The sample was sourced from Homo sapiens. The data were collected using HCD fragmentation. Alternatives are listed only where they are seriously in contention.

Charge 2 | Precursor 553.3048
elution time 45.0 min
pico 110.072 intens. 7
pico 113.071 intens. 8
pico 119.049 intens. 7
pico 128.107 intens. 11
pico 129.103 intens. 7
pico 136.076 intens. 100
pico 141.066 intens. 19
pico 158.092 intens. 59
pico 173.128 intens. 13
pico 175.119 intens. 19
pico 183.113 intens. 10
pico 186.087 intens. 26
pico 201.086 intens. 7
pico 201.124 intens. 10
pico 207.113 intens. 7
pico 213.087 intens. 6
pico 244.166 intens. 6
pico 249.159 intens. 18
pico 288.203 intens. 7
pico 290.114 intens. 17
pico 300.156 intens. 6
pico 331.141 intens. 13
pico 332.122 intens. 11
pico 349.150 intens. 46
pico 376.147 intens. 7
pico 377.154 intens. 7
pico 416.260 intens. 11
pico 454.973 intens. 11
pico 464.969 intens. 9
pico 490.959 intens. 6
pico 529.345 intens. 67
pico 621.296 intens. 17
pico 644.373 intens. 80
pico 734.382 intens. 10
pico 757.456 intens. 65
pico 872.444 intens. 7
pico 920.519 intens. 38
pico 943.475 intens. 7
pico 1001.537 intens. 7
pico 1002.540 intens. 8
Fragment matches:
136.08 imm Y
158.09 a2
175.12 y1
186.09 b2
288.20 y2
331.14 b3-H2O
332.12 b3-NH3
349.15 b3
416.26 y3
529.35 y4
644.37 y5
757.46 y6
920.52 y7
Assignment: NAYIDIQLR - confident, 99%
PTMs: none | Chemical formula: C49H80N14O15 | Mass error: +2.1 ppm | Protein: Kininogen-1 (KNG1, P01042) | Position in protein: 232-240 | Species: Homo sapiens | Precursor neutral mass: 1104.595 Da | Order taken from the database: N1-A2